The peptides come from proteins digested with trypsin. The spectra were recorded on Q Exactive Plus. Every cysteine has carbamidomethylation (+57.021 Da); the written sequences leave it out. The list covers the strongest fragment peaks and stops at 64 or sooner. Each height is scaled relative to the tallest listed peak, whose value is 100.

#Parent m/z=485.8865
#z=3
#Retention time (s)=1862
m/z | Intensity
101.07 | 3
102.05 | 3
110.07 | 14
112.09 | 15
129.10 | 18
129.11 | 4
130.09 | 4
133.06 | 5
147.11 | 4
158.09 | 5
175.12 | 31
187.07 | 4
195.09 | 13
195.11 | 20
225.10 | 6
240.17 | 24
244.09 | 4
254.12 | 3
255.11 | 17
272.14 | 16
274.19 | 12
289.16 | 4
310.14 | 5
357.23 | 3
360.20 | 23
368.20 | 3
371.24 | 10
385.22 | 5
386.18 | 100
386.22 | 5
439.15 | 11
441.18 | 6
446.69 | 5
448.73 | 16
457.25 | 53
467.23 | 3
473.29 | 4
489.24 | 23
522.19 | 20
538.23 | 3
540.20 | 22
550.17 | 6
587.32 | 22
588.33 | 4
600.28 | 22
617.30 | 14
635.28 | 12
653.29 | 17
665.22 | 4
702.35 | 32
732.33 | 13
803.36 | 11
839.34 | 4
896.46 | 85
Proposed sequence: GHEDTIADQEANR
Confidence in the match: firm, 99%
Modified residues: none
Formula: C57H90N20O25
Matched intensity: 36%
Cleavages seen: 9 of 12
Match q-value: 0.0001
Stretches of unproven order: G1-H2, E3-T5
Assigned peaks: 101.07 -> Q immonium, 102.05 -> E immonium, 110.07 -> H immonium, 112.09 -> R-NH3 immonium, 129.11 -> R immonium, 158.09 -> y1-NH3+, 175.12 -> y1+, 195.09 -> b2+, 272.14 -> y2-NH3+, 289.16 -> y2+, 360.20 -> y3+, 489.24 -> y4+, 522.19 -> b5-H2O+, 540.20 -> b5+, 600.28 -> y5-NH3+, 617.30 -> y5+, 635.28 -> b6-H2O+, 653.29 -> b6+, 732.33 -> y6+, 803.36 -> y7+, 839.34 -> b8+